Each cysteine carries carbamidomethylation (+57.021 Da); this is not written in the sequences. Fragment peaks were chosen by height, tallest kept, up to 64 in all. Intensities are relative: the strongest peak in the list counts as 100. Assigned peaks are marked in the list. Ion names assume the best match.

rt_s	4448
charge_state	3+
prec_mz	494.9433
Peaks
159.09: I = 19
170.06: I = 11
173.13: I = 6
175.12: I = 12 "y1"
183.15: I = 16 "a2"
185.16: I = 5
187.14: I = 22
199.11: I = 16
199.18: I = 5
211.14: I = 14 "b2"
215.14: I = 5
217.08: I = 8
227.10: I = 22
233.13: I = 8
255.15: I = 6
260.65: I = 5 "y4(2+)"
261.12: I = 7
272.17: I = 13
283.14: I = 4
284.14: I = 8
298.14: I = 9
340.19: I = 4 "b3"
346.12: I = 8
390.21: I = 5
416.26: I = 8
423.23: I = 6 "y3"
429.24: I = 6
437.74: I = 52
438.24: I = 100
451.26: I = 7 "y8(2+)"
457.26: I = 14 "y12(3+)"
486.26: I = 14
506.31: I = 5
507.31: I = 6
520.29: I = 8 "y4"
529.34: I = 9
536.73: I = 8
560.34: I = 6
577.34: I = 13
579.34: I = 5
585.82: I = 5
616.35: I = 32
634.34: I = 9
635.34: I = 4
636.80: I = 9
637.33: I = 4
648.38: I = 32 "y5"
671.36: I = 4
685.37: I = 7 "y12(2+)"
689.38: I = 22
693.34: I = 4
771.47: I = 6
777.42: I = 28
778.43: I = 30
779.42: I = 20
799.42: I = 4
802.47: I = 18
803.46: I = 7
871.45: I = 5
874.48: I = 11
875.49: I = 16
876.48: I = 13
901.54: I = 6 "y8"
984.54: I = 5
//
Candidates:
* LPEELPGVKPFTR [80%]

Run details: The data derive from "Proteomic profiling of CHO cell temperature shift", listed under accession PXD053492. Sample from Cricetulus griseus. Recorded for this sample: strain: CHO-K1 (monoclonal antibody producing); material: cells; medium: SFM-II; treatment: temperature shift to 31 °C. Enzyme used for proteolysis: trypsin. Measured on Orbitrap Eclipse (HCD).